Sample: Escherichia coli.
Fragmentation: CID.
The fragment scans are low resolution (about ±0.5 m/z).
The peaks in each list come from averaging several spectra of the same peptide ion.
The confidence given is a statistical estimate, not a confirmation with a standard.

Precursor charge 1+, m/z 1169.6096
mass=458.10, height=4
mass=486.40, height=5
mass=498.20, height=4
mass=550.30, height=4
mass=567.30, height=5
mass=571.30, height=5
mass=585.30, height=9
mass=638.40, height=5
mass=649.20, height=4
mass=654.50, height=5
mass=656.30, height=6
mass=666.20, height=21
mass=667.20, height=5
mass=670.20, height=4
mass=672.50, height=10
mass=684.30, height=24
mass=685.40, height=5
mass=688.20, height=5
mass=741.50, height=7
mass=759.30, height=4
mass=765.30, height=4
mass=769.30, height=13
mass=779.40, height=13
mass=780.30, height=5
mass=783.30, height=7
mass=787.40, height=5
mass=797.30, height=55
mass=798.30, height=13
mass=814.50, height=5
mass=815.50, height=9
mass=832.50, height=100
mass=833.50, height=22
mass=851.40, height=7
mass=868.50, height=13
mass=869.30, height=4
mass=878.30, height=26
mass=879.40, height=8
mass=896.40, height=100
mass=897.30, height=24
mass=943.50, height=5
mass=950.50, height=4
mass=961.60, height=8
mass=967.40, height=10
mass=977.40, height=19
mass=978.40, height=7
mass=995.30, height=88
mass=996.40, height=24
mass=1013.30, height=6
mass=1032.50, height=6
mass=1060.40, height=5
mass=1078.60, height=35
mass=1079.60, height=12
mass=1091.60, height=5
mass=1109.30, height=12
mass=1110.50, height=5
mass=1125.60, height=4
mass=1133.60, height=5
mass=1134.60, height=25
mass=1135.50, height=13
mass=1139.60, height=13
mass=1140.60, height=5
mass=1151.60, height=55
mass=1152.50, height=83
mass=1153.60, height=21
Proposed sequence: HAEC[Carbamidomethyl]SVLVVR (prob. 0.99)
Mods: carbamidomethylation on C4; Molecular formula: C49H84N16O15S; Calculated monoisotopic mass: 1168.6023 Da; Intensity explained: 57%; Bond coverage: 7 of 9; Protein: Universal stress protein F (uspF, P37903); Protein's organism: Escherichia coli; Residues whose order the peaks leave open: H1-A2, V9-R10
Peak labels:
mass=458.10, height=4 ?
mass=486.40, height=5 ?
mass=498.20, height=4 ?
mass=550.30, height=4 ?
mass=567.30, height=5 ?
mass=571.30, height=5 ?
mass=585.30, height=9 b5+
mass=638.40, height=5 ?
mass=649.20, height=4 ?
mass=654.50, height=5 ?
mass=656.30, height=6 ?
mass=666.20, height=21 b6-H2O+
mass=667.20, height=5 b6-H2O+ iso1
mass=670.20, height=4 ?
mass=672.50, height=10 y6+
mass=684.30, height=24 b6+
mass=685.40, height=5 b6+ iso1
mass=688.20, height=5 ?
mass=741.50, height=7 ?
mass=759.30, height=4 ?
mass=765.30, height=4 ?
mass=769.30, height=13 a7+
mass=779.40, height=13 b7-H2O+
mass=780.30, height=5 b7-H2O+ iso1
mass=783.30, height=7 ?
mass=787.40, height=5 ?
mass=797.30, height=55 b7+
mass=798.30, height=13 b7+ iso1
mass=814.50, height=5 ?
mass=815.50, height=9 ?
mass=832.50, height=100 y7+
mass=833.50, height=22 y7+ iso1
mass=851.40, height=7 ?
mass=868.50, height=13 a8+
mass=869.30, height=4 ?
mass=878.30, height=26 ?
mass=879.40, height=8 ?
mass=896.40, height=100 b8+
mass=897.30, height=24 b8+ iso1
mass=943.50, height=5 ?
mass=950.50, height=4 ?
mass=961.60, height=8 y8+
mass=967.40, height=10 ?
mass=977.40, height=19 b9-H2O+
mass=978.40, height=7 b9-H2O+ iso1
mass=995.30, height=88 ?
mass=996.40, height=24 ?
mass=1013.30, height=6 ?
mass=1032.50, height=6 ?
mass=1060.40, height=5 ?
mass=1078.60, height=35 ?
mass=1079.60, height=12 ?
mass=1091.60, height=5 ?
mass=1109.30, height=12 ?
mass=1110.50, height=5 ?
mass=1125.60, height=4 ?
mass=1133.60, height=5 ?
mass=1134.60, height=25 ?
mass=1135.50, height=13 ?
mass=1139.60, height=13 ?
mass=1140.60, height=5 ?
mass=1151.60, height=55 precursor-H2O+
mass=1152.50, height=83 precursor-NH3+
mass=1153.60, height=21 ?